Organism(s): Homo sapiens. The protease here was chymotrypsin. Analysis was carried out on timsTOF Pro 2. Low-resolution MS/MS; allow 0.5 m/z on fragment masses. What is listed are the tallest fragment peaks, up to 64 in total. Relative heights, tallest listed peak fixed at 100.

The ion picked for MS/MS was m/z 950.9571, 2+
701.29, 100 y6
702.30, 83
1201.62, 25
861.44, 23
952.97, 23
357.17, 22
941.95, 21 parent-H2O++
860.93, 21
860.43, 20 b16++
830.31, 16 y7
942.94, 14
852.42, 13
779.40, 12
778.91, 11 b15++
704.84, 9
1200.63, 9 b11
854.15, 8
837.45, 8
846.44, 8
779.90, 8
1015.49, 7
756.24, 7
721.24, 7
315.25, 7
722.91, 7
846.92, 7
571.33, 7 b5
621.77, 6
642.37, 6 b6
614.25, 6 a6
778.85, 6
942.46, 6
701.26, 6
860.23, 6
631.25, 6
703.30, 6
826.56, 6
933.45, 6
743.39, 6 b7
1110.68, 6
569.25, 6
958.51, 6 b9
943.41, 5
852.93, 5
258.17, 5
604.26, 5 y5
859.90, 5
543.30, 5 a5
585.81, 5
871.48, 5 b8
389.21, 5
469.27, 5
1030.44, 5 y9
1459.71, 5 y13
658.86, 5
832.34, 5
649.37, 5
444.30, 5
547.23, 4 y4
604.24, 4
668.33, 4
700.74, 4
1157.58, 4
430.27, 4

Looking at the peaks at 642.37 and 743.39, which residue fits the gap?
The gap is 101.02, which matches threonine (T), residue mass 101.05.

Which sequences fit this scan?
ALKEEATKSIEPGSDYY (firm)